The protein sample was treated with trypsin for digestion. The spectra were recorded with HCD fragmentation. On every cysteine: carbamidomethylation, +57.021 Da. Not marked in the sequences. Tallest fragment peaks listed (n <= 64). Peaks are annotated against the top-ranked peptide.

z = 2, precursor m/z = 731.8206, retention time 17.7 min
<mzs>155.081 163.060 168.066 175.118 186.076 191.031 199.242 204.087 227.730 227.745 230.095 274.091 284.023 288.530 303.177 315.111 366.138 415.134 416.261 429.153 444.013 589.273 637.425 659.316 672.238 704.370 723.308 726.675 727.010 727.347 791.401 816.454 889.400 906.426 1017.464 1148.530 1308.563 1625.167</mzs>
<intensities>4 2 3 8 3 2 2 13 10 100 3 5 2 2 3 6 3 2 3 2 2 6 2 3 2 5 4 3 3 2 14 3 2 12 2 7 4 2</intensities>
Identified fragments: 175.118 y1 +R, 303.177 y2 +Q, 416.261 y3 +L, 704.370 y6 +SNS, 791.401 y7 +S, 906.426 y8 +D, 1148.530 y10 +NQ, 1308.563 y11 +C, 155.081 b2 +GP, 315.111 b3 +C, 429.153 b4 +N, 672.238 b6 +QD, 889.400 y8-NH3, 1017.464 y9-NH3, 723.308 p-NH3++
Interpretation: GPCNQDSSNSLQR
Estimated confidence: almost certain
PTMs: only the fixed ones
Calculated mass: 1461.6267 Da
Mass error: -0.0 ppm
Share of listed intensity explained: 31%
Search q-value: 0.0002
Order taken from the database: G1-P2, S8-S10